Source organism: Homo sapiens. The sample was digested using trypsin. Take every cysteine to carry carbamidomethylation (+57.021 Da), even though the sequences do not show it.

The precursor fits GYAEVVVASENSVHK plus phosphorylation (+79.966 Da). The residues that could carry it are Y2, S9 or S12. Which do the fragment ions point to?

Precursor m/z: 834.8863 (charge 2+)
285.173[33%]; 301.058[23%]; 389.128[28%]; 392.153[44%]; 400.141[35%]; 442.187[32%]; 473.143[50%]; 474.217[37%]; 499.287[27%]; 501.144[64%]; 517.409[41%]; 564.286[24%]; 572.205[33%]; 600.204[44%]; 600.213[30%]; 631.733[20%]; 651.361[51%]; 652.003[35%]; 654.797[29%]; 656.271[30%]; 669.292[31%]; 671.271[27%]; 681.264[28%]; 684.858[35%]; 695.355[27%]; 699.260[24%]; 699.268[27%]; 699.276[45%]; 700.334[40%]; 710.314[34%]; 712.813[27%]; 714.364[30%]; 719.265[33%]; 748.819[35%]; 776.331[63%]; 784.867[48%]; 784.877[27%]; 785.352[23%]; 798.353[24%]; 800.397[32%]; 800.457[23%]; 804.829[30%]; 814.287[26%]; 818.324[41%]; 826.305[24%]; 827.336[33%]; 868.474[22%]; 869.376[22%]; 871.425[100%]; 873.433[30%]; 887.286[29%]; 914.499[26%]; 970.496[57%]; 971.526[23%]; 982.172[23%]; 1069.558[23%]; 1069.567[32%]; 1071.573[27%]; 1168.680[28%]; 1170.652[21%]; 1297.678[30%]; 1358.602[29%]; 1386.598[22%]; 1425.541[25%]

With the modification on Y2 there is a fit to b4 at 501.144, y8 at 871.425 and y9 at 970.496; with it on S9 there is not. Modification at Y2 explains b4 at 501.144, y8 at 871.425 and y9 at 970.496; modification at S12 does not. The peptide is GY[Phospho]AEVVVASENSVHK, with the modification on Y2.

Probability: 99%
Peak identities: 800.397 y7 | 871.425 y8 | 970.496 y9 | 1069.567 y10 | 1297.678 y12 | 684.858 y13 2+ | 301.058 b2 | 501.144 b4 | 600.204 b5 | 699.276 b6 | 798.353 b7 | 869.376 b8 | 695.355 y6-H2O | 681.264 b6-H2O | 473.143 a4